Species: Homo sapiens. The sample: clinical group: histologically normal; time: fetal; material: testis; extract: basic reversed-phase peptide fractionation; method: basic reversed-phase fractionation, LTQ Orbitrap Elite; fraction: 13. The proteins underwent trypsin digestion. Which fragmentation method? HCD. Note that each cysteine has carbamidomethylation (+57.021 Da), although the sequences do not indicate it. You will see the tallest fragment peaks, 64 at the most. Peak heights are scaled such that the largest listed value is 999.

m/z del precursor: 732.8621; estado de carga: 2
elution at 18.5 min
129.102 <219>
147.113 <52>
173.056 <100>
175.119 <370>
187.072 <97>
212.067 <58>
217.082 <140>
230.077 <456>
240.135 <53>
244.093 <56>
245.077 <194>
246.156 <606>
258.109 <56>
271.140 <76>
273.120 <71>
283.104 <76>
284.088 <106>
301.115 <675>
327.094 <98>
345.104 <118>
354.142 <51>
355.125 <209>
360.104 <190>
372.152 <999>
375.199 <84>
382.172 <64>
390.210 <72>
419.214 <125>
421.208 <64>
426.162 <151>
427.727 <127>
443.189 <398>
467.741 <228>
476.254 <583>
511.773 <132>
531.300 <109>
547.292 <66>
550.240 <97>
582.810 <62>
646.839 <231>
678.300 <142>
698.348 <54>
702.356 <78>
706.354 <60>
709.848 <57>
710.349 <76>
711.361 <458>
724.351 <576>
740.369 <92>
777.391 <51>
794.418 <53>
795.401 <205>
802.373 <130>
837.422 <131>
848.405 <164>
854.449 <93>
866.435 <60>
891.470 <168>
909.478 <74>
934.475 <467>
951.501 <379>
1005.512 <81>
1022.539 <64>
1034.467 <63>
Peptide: (carb)-EGAAAAPPPEREAR
ID confidence: very high, 99%
Calculated monoisotopic mass: 1463.7117 Da; Error: -1.4 ppm; Cleavages seen: 11 of 13; Protein match: Endoplasmic reticulum metallopeptidase 1 (ERMP1, Q7Z2K6); Protein's organism: Homo sapiens; Order not shown by the fragments: P8-E10
Annotated peaks:
129.102 <219> "?"
147.113 <52> "?"
173.056 <100> "b1"
175.119 <370> "y1"
187.072 <97> "?"
212.067 <58> "b2-18"
217.082 <140> "?"
230.077 <456> "b2"
240.135 <53> "AAP internal"
244.093 <56> "?"
245.077 <194> "?"
246.156 <606> "y2"
258.109 <56> "?"
271.140 <76> "GAAA internal"
273.120 <71> "a3"
283.104 <76> "b3-18"
284.088 <106> "?"
301.115 <675> "b3"
327.094 <98> "?"
345.104 <118> "?"
354.142 <51> "b4-18"
355.125 <209> "?"
360.104 <190> "?"
372.152 <999> "b4"
375.199 <84> "y3"
382.172 <64> "?"
390.210 <72> "?"
419.214 <125> "y7-17^2"
421.208 <64> "PPPE internal"
426.162 <151> "?"
427.727 <127> "y7^2"
443.189 <398> "b5"
467.741 <228> "y8-17^2"
476.254 <583> "y8^2"
511.773 <132> "y9^2"
531.300 <109> "y4"
547.292 <66> "y10^2"
550.240 <97> "?"
582.810 <62> "y11^2"
646.839 <231> "y13^2"
678.300 <142> "?"
698.348 <54> "?"
702.356 <78> "?"
706.354 <60> "PPPERE internal"
709.848 <57> "?"
710.349 <76> "?"
711.361 <458> "?"
724.351 <576> "precursor-17^2"
740.369 <92> "y6-17"
777.391 <51> "?"
794.418 <53> "?"
795.401 <205> "?"
802.373 <130> "?"
837.422 <131> "y7-17"
848.405 <164> "?"
854.449 <93> "y7"
866.435 <60> "?"
891.470 <168> "?"
909.478 <74> "?"
934.475 <467> "y8-17"
951.501 <379> "y8"
1005.512 <81> "y9-17"
1022.539 <64> "y9"
1034.467 <63> "?"